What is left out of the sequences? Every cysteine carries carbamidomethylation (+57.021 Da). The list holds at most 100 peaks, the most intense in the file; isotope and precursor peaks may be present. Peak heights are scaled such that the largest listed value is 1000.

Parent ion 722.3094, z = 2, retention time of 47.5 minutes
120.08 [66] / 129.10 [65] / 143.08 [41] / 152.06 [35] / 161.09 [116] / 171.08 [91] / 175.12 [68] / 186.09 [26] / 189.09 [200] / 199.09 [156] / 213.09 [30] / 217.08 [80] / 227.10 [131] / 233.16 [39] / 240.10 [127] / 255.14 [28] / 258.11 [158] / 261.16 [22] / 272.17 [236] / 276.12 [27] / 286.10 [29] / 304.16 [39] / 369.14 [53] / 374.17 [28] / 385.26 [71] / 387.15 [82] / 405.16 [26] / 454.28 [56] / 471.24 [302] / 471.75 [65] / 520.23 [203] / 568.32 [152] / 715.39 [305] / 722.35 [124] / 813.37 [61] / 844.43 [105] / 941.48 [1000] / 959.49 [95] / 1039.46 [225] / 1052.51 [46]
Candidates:
  TSSEPEFNS[Phospho]LPR (99%)
Elemental formula: C58H91N16O25P; Calculated monoisotopic mass: 1442.6079 Da; Precursor error: -2.5 ppm; Backbone bonds with an ion: 7 of 11; Neutral mass: 1442.604 Da; Residues the ladder does not order: T1-S2, P5-E6, F7-S9
Marked peaks:
immonium F: 120.08
a2: 161.09
b2-H2O: 171.08
y1: 175.12
b2: 189.09
SE internal: 217.08
EP internal: 227.10
y2-NH3: 255.14
b3-H2O: 258.11
y2: 272.17
b3: 276.12
PEF internal: 374.17
y3: 385.26
b4-H2O: 387.15
b4: 405.16
y4-H3PO4: 454.28
y8-H3PO4 2+: 471.24
y8-H3PO4 2+ M+1: 471.75
y8 2+: 520.23
y5-H3PO4: 568.32
y6-H3PO4: 715.39
y6: 813.37
y7-H3PO4: 844.43
y8-H3PO4: 941.48
y8: 1039.46

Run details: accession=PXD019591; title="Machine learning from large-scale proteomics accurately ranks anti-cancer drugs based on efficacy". Organism of origin: Homo sapiens. Digestion protease: trypsin. What were the spectra measured on? Q Exactive Plus.